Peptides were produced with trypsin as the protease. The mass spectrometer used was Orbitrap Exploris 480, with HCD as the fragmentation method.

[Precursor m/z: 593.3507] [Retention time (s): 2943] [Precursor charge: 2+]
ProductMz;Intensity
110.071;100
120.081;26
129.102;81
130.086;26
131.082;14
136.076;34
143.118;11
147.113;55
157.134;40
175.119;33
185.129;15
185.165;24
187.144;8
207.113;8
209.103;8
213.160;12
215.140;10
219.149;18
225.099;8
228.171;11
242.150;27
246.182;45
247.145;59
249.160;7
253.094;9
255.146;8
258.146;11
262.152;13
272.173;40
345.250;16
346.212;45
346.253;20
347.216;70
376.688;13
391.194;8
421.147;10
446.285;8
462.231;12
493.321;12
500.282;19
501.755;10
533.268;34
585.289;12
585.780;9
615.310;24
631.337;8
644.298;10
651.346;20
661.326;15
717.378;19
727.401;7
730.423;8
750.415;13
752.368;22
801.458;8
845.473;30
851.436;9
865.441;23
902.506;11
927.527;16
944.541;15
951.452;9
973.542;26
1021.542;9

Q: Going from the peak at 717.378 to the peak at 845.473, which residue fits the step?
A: The spacing comes out at 128.095. That corresponds to lysine (K), residue mass 128.095.

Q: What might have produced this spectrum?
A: AGIVKEELAQK
Posterior probability: 0.90

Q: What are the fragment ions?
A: 129.10 y1-18, 130.09 y1-17, 147.11 y1, 242.15 b3, 258.15 y2-17, 346.21 y3, 717.38 y6, 727.40 b7, 845.47 y7, 944.54 y8

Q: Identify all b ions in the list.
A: b3 and b7.

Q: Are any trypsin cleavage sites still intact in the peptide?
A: Cleavage was missed after K5, for a total of 1.

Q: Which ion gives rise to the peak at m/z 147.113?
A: m/z 147.113, ion y1, the last residue (K), charge 1+.

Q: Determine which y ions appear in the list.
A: y1, y3, y6, y7 and y8.